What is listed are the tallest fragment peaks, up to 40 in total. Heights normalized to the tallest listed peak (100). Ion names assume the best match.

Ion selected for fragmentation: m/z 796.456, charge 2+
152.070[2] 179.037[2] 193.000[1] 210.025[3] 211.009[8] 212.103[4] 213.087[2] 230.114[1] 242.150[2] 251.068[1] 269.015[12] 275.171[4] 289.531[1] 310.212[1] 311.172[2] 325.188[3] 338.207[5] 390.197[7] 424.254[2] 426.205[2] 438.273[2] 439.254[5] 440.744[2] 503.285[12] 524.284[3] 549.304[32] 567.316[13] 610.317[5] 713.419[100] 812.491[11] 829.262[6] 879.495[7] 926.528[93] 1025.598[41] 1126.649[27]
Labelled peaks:
- y7, 713.419
- y9, 926.528
- y10, 1025.598
- b5-H2O, 549.304
- y11, 1126.649
- b5, 567.316
- y5, 503.285
- y8, 812.491
- y4, 390.197
- b8, 879.495
- b3, 338.207
- int(PIID), 439.254
- int(QT-H2O), 212.103
- y3, 275.171
- int(NVP), 311.172
- int(NVPI), 424.254
- int(LQ), 242.150
- a3, 310.212
- int(QT), 230.114
Peptide: [Gln->pyro-Glu]-QLLQTVNVPIIDGAK
Probability correct: 99%
Modifications: cyclisation to pyroglutamate on the N-terminus; Elemental formula: C72H122N18O22; Monoisotopic mass: 1590.8981 Da; Intensity explained: 87%; Taxon: Homo sapiens; Observed mass: 1590.897 Da; Stretches of unproven order: Q1-L3, P9-I10, G13-K15

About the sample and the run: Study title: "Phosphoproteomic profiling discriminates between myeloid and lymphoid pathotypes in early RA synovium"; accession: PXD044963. The sample derives from Homo sapiens. Recorded for this sample: material: synovial tissue biopsy; clinical group: rheumatoid arthritis, lymphoid pathotype; treatment: none (treatment-naive); extract: total proteome. Digestion: trypsin. Instrument = Q Exactive.